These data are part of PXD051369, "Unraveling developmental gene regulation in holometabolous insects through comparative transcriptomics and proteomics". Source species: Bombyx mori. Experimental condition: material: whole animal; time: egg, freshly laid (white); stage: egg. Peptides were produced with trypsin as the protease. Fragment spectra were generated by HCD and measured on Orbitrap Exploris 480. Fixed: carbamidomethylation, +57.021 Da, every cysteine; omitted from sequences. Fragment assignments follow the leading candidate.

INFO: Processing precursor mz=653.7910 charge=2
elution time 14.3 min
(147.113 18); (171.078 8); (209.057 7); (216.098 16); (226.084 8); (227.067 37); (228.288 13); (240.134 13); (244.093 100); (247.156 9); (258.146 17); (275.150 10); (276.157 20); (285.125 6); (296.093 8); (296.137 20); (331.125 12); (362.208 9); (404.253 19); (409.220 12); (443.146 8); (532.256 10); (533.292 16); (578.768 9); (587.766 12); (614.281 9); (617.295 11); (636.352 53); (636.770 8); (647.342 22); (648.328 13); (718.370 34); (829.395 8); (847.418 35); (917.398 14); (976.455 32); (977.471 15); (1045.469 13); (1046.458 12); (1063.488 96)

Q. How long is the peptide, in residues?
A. The peptide is 11 residues long.

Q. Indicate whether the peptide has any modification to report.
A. Negative.

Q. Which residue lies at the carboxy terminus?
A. That is lysine (K).

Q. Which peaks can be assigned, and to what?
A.
ion	m/z
y1	147.113
y2	276.157
y3	404.253
y4	533.292
y5	647.342
y6	718.370
y7	847.418
y8	976.455
y9	1063.488
y9++	532.256
b2	244.093
b3	331.125
y2-H2O	258.146
y7-H2O	829.395
y9-H2O	1045.469
y9-NH3	1046.458
y10-NH3++	587.766
b2-H2O	226.084
b2-NH3	227.067
b4-NH3	443.146
a2	216.098

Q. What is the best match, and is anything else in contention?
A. DQSEEANEKEK
ID confidence: secure

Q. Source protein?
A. Heat shock protein hsp20.4 (Hsp20.4, Q9GSB6), residues 171 to 181; it is shared, with other genes numbering 1.